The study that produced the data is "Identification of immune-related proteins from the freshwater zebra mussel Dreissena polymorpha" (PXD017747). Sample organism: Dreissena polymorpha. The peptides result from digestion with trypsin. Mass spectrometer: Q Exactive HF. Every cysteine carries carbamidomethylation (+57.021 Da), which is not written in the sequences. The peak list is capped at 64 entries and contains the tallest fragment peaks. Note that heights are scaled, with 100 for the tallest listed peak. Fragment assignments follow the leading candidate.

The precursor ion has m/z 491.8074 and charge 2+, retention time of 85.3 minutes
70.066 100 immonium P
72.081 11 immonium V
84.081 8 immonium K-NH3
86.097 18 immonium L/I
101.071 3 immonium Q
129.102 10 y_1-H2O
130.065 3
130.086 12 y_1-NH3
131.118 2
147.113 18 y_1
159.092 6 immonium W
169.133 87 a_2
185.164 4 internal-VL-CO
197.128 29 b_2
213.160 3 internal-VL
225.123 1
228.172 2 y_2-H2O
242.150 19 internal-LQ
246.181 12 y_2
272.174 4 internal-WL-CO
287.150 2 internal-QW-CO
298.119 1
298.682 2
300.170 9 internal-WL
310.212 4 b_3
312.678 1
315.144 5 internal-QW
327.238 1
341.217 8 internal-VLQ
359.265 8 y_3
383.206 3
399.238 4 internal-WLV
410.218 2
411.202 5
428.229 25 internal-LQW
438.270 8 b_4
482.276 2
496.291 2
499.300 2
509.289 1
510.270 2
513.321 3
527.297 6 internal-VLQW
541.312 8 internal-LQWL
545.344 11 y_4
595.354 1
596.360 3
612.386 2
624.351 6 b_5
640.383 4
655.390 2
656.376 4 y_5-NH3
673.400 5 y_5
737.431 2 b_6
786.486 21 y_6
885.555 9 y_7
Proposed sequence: PVLQWLVK, probability 99%
Molecular formula: C49H79N11O10
Calculated mass: 981.6011 Da
Intensity explained: 92%
Species: Dreissena polymorpha
Observed mass: 981.600 Da
Order taken from the database: none